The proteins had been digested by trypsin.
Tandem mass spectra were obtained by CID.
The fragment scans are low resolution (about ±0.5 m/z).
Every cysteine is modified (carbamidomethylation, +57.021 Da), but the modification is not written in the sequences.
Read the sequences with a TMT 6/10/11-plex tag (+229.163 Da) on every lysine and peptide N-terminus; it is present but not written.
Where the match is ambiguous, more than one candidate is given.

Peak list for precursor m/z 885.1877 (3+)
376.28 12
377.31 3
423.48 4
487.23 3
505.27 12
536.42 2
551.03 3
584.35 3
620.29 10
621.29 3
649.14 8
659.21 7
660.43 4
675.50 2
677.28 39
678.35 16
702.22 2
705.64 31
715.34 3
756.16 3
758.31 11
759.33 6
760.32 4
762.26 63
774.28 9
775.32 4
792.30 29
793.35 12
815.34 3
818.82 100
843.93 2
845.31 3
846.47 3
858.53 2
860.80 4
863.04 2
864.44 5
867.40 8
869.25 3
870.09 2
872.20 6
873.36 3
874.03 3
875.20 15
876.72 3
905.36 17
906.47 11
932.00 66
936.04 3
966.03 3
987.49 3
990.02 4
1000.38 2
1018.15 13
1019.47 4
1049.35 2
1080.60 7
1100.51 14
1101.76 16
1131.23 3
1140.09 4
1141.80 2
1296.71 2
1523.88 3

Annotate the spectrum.
mz,ion
376.28,y(1) +K
505.27,y(2) +E
620.29,y(3) +D
677.28,y(4) +G
792.30,y(5) +D
905.36,y(6) +I
702.22,b(6)
987.49,b(9) +GID
1100.51,b(10) +I
1296.71,b(12) +PV
705.64,b(13) 2+ +L
762.26,b(14) 2+ +L
818.82,b(15) 2+ +L
875.20,b(16) 2+ +L
932.00,b(17) 2+ +I
659.21,y(4)-H2O
774.28,y(5)-H2O
1000.38,y(7)-H2O
377.31,y(1) isotope
621.29,y(3) isotope
678.35,y(4) isotope
793.35,y(5) isotope
906.47,y(6) isotope

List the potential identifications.
1. TGVGGTGIDIPVLLLLIDGDEK	very high, 99%

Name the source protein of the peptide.
Transient receptor potential cation channel subfamily M member 4 (TRPM4, Q8TD43), residues 262 to 283.